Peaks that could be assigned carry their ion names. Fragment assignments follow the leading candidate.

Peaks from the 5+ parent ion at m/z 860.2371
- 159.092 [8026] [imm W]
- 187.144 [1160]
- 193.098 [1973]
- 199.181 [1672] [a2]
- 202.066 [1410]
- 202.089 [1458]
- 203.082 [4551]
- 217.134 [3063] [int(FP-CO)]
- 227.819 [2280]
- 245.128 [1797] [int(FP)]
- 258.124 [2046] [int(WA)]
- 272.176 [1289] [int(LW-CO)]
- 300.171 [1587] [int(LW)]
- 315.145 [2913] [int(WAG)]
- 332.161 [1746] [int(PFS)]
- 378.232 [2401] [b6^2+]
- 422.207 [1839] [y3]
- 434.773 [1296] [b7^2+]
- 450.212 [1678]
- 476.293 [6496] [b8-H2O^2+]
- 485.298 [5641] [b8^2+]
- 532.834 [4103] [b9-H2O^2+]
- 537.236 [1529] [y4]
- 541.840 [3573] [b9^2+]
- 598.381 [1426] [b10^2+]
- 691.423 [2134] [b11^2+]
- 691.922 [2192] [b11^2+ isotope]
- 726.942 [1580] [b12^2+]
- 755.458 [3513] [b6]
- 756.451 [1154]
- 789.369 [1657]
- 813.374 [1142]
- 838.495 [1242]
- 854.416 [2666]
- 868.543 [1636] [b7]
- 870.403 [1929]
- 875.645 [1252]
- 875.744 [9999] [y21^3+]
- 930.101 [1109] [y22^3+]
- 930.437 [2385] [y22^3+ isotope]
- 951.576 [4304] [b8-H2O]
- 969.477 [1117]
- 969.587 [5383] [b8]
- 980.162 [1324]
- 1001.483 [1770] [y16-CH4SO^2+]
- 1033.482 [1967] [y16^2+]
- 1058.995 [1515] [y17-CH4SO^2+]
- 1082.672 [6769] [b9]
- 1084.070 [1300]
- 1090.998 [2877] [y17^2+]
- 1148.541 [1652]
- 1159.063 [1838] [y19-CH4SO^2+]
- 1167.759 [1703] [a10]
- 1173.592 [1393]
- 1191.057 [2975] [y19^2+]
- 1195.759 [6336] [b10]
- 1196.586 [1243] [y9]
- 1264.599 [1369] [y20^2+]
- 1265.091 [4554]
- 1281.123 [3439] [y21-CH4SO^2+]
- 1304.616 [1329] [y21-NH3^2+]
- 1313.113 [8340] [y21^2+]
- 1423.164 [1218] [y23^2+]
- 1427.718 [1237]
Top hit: LIRFPQLTILWAGYPFSLDFNEERGHFWVQVDQM[Oxidation]K - 90%
Mods: oxidation on M34 | Calculated mass: 4296.1619 Da | Matched intensity: 78% | Observed mass: 4296.149 Da | Residues whose order the peaks leave open: L1-Q6, S17-L18, F20-H26, F27-V31, Q33-K35

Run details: The sample material stems from Campylobacter jejuni. Experimental condition: material: bacterial colonies isolated from retail chicken meat; medium: selective agar, microaerobic, 37 °C; extract: whole-cell lysate, in-gel trypsin digest. The proteins were cleaved with trypsin. Instrument used: Orbitrap Exploris 240.